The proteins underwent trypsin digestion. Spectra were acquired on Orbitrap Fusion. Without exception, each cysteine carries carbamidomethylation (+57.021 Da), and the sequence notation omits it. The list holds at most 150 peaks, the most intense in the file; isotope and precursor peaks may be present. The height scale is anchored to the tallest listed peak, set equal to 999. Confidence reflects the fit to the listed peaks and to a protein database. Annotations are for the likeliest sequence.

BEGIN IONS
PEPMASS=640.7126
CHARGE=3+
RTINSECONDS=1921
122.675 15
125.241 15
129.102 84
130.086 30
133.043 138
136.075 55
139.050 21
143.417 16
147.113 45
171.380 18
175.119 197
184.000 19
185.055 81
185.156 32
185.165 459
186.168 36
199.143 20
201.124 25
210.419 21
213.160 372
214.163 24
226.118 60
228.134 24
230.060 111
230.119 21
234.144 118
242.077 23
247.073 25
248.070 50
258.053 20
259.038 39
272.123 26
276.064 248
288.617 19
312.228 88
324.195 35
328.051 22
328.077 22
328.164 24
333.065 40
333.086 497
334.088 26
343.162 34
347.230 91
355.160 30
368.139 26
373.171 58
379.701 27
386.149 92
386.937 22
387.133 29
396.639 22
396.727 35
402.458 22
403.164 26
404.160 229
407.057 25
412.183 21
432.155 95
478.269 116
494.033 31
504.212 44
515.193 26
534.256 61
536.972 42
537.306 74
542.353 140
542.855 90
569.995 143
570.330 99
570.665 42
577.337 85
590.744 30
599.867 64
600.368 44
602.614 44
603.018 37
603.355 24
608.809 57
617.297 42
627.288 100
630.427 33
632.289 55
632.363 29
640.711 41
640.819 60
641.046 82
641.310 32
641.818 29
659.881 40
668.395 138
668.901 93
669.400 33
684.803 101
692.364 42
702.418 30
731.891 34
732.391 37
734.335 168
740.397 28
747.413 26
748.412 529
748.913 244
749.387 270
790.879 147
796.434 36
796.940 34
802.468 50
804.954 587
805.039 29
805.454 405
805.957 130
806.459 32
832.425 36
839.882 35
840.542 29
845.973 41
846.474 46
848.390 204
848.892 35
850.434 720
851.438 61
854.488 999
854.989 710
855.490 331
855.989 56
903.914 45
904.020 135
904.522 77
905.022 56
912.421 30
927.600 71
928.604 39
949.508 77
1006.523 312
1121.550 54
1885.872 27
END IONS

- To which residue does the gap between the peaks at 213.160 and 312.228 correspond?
  The peaks are 99.068 apart, matching valine (V) with residue mass 99.068.

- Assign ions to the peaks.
  175.12 is y1 +R, 630.43 is y5, 927.60 is y8 +PTV, 542.35 is y9++ +R, 599.87 is y10++ +D, 668.40 is y11++ +H, 748.41 is y12++ +C, 804.95 is y13++ +L, 536.97 is y13+++, 854.49 is y14++ +V, 570.00 is y14+++, 904.02 is y15++ +V, 603.02 is y15+++, 213.16 is b2 +LV, 312.23 is b3 +V, 659.88 is y11-NH3++, 796.43 is y13-NH3++, 845.97 is y14-NH3++, 185.17 is a2, 640.71 is precursor+++, 133.04 is imm. C(cam), 186.17 is a2 iso1, 214.16 is b2 iso1, 537.31 is y13+++ iso1, 542.86 is y9++ iso1, 570.33 is y14+++ iso1, 570.67 is y14+++ iso2, 600.37 is y10++ iso1, 603.36 is y15+++ iso1, 641.05 is precursor+++ iso1, 668.90 is y11++ iso1, 669.40 is y11++ iso2, 748.91 is y12++ iso1, 796.94 is y13-NH3++ iso1, 805.45 is y13++ iso1, 805.96 is y13++ iso2, 806.46 is y13++ iso3, 846.47 is y14-NH3++ iso1, 854.99 is y14++ iso1, 855.49 is y14++ iso2, 855.99 is y14++ iso3, 904.52 is y15++ iso1, 905.02 is y15++ iso2, 928.60 is y8 iso1

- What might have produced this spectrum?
  LVVLCHDRPTVTLLKR [confident]